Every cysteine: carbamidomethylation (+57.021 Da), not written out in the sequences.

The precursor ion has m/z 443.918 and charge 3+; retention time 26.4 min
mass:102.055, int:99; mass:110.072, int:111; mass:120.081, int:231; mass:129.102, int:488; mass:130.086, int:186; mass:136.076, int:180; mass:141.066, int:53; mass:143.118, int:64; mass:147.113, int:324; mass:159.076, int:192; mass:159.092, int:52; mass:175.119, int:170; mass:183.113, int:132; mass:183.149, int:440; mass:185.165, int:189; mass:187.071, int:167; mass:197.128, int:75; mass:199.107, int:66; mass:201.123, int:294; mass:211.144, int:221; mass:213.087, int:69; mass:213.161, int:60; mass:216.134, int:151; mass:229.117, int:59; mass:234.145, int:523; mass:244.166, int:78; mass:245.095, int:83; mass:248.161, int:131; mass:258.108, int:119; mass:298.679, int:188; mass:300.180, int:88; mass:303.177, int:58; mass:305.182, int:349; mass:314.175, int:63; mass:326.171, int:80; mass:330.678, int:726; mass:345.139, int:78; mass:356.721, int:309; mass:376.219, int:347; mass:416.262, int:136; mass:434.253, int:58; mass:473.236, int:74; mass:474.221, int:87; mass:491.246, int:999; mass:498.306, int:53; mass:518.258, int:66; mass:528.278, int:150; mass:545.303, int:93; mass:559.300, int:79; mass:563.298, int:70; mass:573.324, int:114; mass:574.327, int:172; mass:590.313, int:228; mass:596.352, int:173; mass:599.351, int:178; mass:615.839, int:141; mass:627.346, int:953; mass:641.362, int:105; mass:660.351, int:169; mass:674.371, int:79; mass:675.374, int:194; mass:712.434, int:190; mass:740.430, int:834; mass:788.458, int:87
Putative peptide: VLREELVN[+0.9840]AASK
Assignment confidence: 99%
Modifications: deamidation on N8; Formula: C57H100N16O20; Monoisotopic mass: 1328.7300 Da; Matched intensity: 58%; Bonds covered: 10 of 11; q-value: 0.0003; Protein: Molybdopterin oxidoreductase, iron-sulfur binding subunit (MXAN_6079, Q1CZF9); Protein's organism: Myxococcus xanthus; Order not fixed by the main ion series: R3-E4
Labelled peaks: 102.055: E immonium, 129.102: y_1-H2O, 130.086: y_1-NH3, 141.066: int AS-H2O, 147.113: y_1, 159.076: int AS, 185.165: a_2, 187.071: int N[+0.9840]A, 213.161: b_2, 216.134: y_2-H2O, 234.145: y_2, 258.108: int N[+0.9840]AA, 305.182: y_3, 314.175: b_5++, 345.139: int N[+0.9840]AAS, 376.219: y_4, 473.236: y_5-H2O, 474.221: y_5-NH3, 491.246: y_5, 498.306: b_4, 528.278: int LREE, 559.300: y_10++, 590.313: y_6, 599.351: a_5, 615.839: y_11++, 627.346: b_5, 712.434: a_6, 740.430: b_6

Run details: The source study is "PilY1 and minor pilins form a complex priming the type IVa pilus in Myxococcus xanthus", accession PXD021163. Sample from Myxococcus xanthus DK 1622. Recorded for this sample: strain: DK1622 derivative. Cleavage enzyme: trypsin. Instrument: Q Exactive.